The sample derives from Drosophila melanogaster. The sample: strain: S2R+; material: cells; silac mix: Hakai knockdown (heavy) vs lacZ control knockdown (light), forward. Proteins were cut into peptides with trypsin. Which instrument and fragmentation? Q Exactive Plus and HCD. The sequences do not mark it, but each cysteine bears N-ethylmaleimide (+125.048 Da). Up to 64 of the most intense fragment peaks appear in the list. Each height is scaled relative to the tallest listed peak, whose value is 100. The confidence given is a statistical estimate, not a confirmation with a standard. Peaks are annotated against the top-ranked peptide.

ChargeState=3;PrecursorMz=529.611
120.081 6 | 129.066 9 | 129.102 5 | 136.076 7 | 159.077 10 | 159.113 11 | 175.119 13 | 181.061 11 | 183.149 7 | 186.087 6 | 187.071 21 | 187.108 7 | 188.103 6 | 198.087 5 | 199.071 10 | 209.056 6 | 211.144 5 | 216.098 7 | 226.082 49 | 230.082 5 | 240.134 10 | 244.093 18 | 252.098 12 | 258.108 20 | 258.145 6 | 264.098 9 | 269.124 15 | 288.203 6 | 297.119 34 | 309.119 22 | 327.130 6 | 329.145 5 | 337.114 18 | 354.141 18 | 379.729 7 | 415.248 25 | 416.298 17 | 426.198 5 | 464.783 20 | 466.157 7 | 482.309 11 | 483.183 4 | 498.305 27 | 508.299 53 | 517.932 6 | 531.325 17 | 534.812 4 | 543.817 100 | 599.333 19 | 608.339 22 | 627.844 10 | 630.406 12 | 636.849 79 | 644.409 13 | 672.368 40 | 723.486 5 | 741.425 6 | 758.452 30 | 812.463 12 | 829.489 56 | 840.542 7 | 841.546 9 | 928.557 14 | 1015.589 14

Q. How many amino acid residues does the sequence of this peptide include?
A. It has 15 residues.

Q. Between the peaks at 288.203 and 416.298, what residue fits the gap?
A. A residue mass of 128.095, that of lysine (K), matches the observed gap of 128.095.

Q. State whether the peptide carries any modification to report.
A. No modifications to list.

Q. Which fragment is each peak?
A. 175.119 [y1]; 288.203 [y2]; 416.298 [y3]; 531.325 [y4]; 644.409 [y5]; 758.452 [y6]; 379.729 [y6^2]; 829.489 [y7]; 415.248 [y7^2]; 928.557 [y8]; 464.783 [y8^2]; 1015.589 [y9]; 508.299 [y9^2]; 543.817 [y10^2]; 608.339 [y11^2]; 636.849 [y12^2]; 672.368 [y13^2]; 244.093 [b2]; 741.425 [y6-NH3]; 812.463 [y7-NH3]; 534.812 [y10-H2O^2]; 599.333 [y11-H2O^2]; 627.844 [y12-H2O^2]; 226.082 [b2-H2O]; 297.119 [b3-H2O]; 354.141 [b4-H2O]; 483.183 [b5-H2O]; 216.098 [a2]; 129.066 [int. AG]; 159.077 [int. AS]; 159.113 [int. SV-CO]; 186.087 [int. NA]; 187.071 [int. GE]; 187.108 [int. SV]; 240.134 [int. ASV-H2O]; 258.108 [int. AGE]; 258.145 [int. ASV]; 329.145 [int. AGEA]

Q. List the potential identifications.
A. ENAGEASVANLDKLR
Match confidence: confident, 99%

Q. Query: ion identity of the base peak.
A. Ion y10^2 is the peak at m/z 543.817: the last 10 residues (ASVANLDKLR), charge 2+.

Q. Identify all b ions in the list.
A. b2.

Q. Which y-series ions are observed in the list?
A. y1, y2, y3, y4, y5, y6, y7, y8, y9, y10, y11, y12 and y13.

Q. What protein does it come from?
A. Succinate dehydrogenase [ubiquinone] flavoprotein subunit, mitochondrial (SdhA, Q94523), residues 484 to 498.